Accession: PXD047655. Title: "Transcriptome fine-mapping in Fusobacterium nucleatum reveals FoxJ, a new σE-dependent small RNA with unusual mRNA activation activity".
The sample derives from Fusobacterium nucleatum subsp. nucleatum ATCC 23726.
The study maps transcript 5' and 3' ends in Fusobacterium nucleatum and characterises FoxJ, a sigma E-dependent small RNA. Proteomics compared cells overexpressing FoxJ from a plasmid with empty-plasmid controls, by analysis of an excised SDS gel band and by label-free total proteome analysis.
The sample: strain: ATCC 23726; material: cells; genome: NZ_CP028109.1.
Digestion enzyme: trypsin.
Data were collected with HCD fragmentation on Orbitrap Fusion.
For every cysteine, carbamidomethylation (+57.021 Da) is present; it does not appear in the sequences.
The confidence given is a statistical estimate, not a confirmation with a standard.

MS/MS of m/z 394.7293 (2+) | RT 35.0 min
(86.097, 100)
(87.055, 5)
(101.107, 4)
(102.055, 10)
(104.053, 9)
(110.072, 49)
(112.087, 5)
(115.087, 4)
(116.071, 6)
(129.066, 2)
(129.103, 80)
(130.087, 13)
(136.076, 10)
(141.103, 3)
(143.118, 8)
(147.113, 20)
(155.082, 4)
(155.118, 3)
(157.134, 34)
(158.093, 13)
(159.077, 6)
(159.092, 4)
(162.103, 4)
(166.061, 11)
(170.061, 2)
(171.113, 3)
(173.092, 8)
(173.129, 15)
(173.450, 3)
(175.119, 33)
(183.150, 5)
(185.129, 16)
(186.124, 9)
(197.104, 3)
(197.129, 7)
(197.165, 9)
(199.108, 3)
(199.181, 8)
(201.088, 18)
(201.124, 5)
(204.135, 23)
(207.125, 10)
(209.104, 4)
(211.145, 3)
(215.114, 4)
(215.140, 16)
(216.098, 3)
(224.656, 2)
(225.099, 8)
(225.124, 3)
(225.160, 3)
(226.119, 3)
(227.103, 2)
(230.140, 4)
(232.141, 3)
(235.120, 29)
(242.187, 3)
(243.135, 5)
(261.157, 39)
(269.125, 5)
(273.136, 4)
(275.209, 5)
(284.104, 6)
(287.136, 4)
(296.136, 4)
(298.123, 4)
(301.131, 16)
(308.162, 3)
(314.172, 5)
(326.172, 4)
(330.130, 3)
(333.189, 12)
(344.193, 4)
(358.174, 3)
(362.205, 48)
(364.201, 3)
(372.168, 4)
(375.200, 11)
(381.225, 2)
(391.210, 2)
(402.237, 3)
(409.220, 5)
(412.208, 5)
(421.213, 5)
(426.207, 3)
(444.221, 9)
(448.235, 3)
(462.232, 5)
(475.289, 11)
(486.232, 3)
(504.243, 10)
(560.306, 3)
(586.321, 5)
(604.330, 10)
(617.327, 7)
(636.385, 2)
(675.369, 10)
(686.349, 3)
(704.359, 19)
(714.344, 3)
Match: LAEITGGK
Assignment confidence: high
Mods: none
Formula: C34H61N9O12
Calculated mass: 787.4440 Da
Precursor mass error: +0.1 ppm
Share of listed intensity explained: 45%
Bonds covered: 7 of 7
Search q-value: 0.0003
From protein: Alanine--tRNA ligase (alaS, Q8RFJ8)
Location: 826-833
Protein's organism: Fusobacterium nucleatum
Measured neutral mass: 787.444 Da
What each peak is:
86.097: imm L/I
129.103: y(1)-H2O
362.205: y(4)
261.157: y(3)
157.134: a(2)
204.135: y(2)
147.113: y(1)
185.129: b(2)
130.087: y(1)-NH3
475.289: y(5)
604.330: y(6)
102.055: imm E
675.369: y(7)
186.124: y(2)-H2O
173.092: y(4)-NH3(2+)
314.172: b(3)
586.321: y(6)-H2O
101.107: imm K
344.193: y(4)-H2O
216.098: int TGG
Further peaks fit a co-eluting peptide: KIPHSLEAER (3+, m/z 393.89): y(1) 175.119, b(2) 242.187, y(3) 375.200, y(4) 504.243, y(5) 617.327, y(6) 704.359